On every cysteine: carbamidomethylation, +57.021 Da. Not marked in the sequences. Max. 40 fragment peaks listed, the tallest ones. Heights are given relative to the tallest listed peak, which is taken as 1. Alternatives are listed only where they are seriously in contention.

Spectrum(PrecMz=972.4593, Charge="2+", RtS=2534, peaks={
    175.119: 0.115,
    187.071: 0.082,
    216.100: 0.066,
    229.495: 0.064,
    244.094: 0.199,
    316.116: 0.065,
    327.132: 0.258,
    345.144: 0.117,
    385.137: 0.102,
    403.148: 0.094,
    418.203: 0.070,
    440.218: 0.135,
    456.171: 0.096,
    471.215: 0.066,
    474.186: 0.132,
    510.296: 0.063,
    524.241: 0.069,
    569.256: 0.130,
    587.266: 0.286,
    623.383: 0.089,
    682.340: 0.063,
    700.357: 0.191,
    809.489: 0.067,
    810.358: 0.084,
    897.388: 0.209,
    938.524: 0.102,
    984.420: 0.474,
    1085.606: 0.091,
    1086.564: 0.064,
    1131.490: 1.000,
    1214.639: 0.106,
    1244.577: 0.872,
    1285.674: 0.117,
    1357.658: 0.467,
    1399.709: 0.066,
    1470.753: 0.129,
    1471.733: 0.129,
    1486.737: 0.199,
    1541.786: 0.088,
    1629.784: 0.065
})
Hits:
  ADESALLIFSSFNMNER | 0.90
Modifications: none
Chemical formula: C84H130N22O29S
Theoretical neutral mass: 1942.9095 Da
Precursor mass error: -2.8 ppm
Bonds covered: 12 of 16
Precursor neutral mass: 1942.904 Da
Residues whose order the peaks leave open: A1-D2, F12-M14, N15-E16
Peak annotations:
175.119	y1
187.071	b2
316.116	b3
385.137	b4-18
403.148	b4
418.203	y3
456.171	b5-18
474.186	b5
569.256	b6-18
587.266	b6
682.340	b7-18
700.357	b7
810.358	y6
897.388	y7
984.420	y8
1131.490	y9
1244.577	y10
1357.658	y11
1470.753	y12
1541.786	y13
Apparently also in the isolation window: NETLSNAEFESVLSYLK (2+), giving b2 244.094, b3 345.144, y4 510.296, y8 938.524, y10 1214.639, y11 1285.674, y12 1399.709, y13 1486.737

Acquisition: Sample details: organism: Plasmodium falciparum; strain: NF54; extract: streptavidin pull-down of biotinylated proteins; method: nanoLC-MS/MS Orbitrap Exploris 480 DDA positive mode. Protease for the digest: trypsin. Fragmented using HCD.